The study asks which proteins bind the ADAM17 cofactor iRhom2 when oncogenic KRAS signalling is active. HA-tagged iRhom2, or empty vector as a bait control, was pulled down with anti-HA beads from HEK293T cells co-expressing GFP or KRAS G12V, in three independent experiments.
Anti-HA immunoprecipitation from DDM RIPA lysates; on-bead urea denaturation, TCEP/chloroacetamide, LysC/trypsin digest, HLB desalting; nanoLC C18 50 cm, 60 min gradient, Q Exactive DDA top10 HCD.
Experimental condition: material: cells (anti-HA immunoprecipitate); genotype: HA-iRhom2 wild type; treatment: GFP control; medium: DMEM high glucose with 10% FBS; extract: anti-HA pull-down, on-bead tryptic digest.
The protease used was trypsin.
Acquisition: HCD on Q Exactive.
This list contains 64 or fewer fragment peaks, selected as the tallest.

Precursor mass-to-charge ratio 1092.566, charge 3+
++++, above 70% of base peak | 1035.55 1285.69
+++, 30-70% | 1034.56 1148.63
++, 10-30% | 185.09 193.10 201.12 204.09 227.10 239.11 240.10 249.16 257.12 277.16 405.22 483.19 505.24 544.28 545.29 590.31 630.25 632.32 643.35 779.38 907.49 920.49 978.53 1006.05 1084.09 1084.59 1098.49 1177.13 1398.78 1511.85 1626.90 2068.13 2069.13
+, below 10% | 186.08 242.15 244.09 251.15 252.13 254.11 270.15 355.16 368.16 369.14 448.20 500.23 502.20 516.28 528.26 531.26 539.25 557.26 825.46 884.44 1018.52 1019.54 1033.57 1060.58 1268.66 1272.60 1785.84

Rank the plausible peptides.
YIQQENFWVGPSSIDLIHLGAKFSPC(cam)IR
ID confidence: 0.99
Other contenders: none in contention

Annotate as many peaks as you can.
* 185.09 = int(PS)
* 201.12 = int(SI)
* 242.15 = int(IQ)
* 244.09 = int(EN)
* 249.16 = a2
* 251.15 = int(IH)
* 257.12 = int(QQ)
* 277.16 = b2
* 405.22 = b3
* 448.20 = int(NFW)
* 500.23 = int(PSSID)
* 528.26 = y4-NH3
* 545.29 = y4
* 632.32 = y5
* 643.35 = y11 2+
* 779.38 = y6
* 907.49 = y7
* 978.53 = y8
* 1006.05 = y18 2+
* 1018.52 = y9-NH3
* 1034.56 = y19 2+
* 1035.55 = y9
* 1084.09 = y20 2+
* 1084.59 = y20 2+ iso1
* 1148.63 = y10
* 1177.13 = y21 2+
* 1268.66 = y11-NH3
* 1285.69 = y11
* 1398.78 = y12
* 1511.85 = y13
* 1626.90 = y14
* 2068.13 = y19
* 2069.13 = y19 iso1

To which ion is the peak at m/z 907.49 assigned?
It is y7 at m/z 907.49: the last 7 residues (KFSPCIR), charge 1+.

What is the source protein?
Inactive rhomboid protein 2 (RHBDF2, Q6PJF5), residues 451 to 478.